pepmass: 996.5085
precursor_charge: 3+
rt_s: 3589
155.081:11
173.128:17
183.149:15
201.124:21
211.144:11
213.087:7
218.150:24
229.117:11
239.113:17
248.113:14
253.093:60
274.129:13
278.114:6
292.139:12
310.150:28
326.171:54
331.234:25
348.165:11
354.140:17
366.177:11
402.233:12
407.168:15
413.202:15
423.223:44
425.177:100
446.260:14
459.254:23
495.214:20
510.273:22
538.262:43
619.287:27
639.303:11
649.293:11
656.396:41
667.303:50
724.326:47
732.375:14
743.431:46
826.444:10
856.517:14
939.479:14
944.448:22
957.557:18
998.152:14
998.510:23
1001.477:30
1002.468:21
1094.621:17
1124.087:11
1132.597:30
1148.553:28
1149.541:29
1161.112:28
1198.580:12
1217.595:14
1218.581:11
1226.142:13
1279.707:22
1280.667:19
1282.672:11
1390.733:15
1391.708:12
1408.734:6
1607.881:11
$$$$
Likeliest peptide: ATHDLEGPPLDAYSIQGQHTISPLDLAK 99%
Mods: none
Chemical formula: C132H207N35O44
Theoretical neutral mass: 2986.5036 Da
Precursor mass error: +0.0 ppm
Explained intensity: 65%
Cleavages seen: 15 of 27
Protein match: Poly(rC)-binding protein 1 (PCBP1, Q15365)
Measured neutral mass: 2986.504 Da
Order not fixed by the main ion series: A1-H3, P8-Y13, S14-Q16, G17-Q18, P23-L24, A27-K28
Peak labels: {"b4": 425.177, "int(HD)": 253.093, "int(PLD)": 326.171, "b6": 667.303, "b7": 724.326, "y7": 743.431, "int(PPLD)": 423.223, "b5": 538.262, "y6": 656.396, "y21++": 1132.597, "y22++": 1161.112, "b3": 310.150, "y3": 331.234, "y2": 218.150, "y12": 1279.707, "y2-NH3": 201.124, "y9": 957.557, "int(TH)": 239.113, "int(THD)": 354.140, "y10": 1094.621, "y13-NH3": 1390.733, "int(SPLD)": 413.202, "b4-H2O": 407.168, "int(PL-CO)": 183.149, "y8": 856.517, "y4": 446.260, "b3-H2O": 292.139, "b6-H2O": 649.293, "int(PL)": 211.144, "y15": 1607.881, "int(HDL)": 366.177, "b2-H2O": 155.081, "int(DL)": 229.117, "y21-NH3++": 1124.087}
Likely also present: SLDQTDMHGDSEYNIMFGPDIC[Carbamidomethyl]GPGTK, charge 3, m/z 995.76; its peaks: y4 402.233, y5 459.254, y6 619.287, y7 732.375, y9 944.448, y10 1001.477

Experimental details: Sample: Homo sapiens. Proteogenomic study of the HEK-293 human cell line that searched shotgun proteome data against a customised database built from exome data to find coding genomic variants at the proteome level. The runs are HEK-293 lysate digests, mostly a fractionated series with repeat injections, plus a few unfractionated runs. Conditions of this sample: strain: HEK-293; material: cells; method: Q Exactive shotgun LC-MS/MS. Fragmentation method: HCD.